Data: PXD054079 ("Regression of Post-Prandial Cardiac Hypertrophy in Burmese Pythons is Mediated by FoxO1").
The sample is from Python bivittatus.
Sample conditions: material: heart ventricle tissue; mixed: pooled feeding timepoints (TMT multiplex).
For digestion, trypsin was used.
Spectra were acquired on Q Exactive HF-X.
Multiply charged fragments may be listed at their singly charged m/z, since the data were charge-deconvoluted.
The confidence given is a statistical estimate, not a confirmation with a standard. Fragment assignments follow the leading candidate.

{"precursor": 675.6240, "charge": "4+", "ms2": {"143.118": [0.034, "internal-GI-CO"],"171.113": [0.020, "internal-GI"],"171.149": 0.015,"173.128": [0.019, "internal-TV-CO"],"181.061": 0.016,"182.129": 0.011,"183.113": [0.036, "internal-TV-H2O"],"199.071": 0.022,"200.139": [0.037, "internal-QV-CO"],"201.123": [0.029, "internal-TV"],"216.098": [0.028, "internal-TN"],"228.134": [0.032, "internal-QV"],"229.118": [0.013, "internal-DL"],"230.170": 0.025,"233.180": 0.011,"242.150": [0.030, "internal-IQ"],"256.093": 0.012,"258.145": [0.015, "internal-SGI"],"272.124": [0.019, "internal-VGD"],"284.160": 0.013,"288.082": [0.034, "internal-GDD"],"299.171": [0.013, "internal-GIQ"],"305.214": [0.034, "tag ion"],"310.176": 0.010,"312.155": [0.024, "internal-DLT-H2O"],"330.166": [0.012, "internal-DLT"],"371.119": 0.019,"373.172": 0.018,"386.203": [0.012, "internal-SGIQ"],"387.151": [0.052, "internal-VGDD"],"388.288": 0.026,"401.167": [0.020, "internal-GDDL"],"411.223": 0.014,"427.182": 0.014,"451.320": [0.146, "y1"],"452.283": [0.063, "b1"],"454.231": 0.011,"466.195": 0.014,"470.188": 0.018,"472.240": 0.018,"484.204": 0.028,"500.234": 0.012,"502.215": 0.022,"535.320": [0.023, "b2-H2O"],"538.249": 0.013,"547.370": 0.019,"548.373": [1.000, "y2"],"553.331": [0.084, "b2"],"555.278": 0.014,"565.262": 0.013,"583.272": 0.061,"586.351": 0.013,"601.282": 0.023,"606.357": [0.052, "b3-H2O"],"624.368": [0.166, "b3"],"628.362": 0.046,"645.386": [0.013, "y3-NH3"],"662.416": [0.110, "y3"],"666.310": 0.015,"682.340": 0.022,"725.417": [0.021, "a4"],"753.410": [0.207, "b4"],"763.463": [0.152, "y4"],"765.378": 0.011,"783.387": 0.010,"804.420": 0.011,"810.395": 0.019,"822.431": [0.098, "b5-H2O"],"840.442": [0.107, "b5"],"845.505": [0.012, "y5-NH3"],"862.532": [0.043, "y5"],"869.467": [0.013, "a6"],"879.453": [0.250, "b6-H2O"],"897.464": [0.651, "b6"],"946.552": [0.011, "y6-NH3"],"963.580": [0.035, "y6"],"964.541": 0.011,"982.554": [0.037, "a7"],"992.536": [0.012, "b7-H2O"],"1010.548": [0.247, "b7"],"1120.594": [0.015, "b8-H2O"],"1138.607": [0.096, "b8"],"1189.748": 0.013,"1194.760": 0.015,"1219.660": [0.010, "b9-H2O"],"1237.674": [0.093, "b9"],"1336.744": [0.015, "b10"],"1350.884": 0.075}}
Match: (tmtpro)-FTAESGIQVVGDDLTVTNPK(tmtpro), very strong
Modifications: a TMTpro tag on the N-terminus and a TMTpro tag on K20; Precursor error: -0.2 ppm; Explained intensity: 85%; Bond coverage: 16 of 19; Precursor neutral mass: 2698.467 Da; Stretches of unproven order: G11-L14